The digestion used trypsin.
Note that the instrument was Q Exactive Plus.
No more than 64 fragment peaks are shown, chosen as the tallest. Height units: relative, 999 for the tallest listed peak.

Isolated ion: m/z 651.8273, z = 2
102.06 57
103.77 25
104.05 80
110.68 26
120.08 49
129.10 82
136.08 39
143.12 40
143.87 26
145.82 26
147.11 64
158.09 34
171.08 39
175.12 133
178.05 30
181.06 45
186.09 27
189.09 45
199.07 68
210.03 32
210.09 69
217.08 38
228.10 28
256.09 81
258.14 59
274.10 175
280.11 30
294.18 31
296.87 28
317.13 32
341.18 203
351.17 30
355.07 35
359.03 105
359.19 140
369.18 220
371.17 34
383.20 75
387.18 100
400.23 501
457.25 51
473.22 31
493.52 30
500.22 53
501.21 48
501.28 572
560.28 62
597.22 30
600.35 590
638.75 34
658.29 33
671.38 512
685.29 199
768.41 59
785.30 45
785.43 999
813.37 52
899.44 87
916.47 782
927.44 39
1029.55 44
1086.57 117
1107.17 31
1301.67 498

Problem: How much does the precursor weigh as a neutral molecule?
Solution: First m/z − 1.00728, then × 2: 1301.640 Da.

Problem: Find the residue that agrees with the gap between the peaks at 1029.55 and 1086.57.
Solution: A difference of 57.02 is observed; it matches glycine (G), residue mass 57.02.

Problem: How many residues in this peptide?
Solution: Peptide length = 12 residues.

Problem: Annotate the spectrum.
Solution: 785.43 [y7+], 916.47 [y8+], 600.35 [y5+], 501.28 [y4+], 671.38 [y6+], 400.23 [y3+], 369.18 [b4-H2O+], 685.29 [b7-H2O+], 274.10 [b3+], 359.19 [a4+], 175.12 [y1+], 1086.57 [y10+], 387.18 [b4+], 899.44 [y8-NH3+], 256.09 [b3-H2O+], 104.05 [imm. M], 383.20 [y3-NH3+], 199.07 [b2-H2O+], 258.14 [int SGL], 768.41 [y7-NH3+], 102.06 [a1+], 500.22 [b5-H2O+], 189.09 [a2+], 1029.55 [y9+], 217.08 [b2+], 158.09 [y1-NH3+], 317.13 [int MNA], 186.09 [int NA]

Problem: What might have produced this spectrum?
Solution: {"ESGLMNAVTPQR": 0.99}

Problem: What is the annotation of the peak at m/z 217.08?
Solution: At m/z 217.08: b2+, corresponding to the first 2 residues (ES), charge 1+.

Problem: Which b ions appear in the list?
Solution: b2, b3 and b4.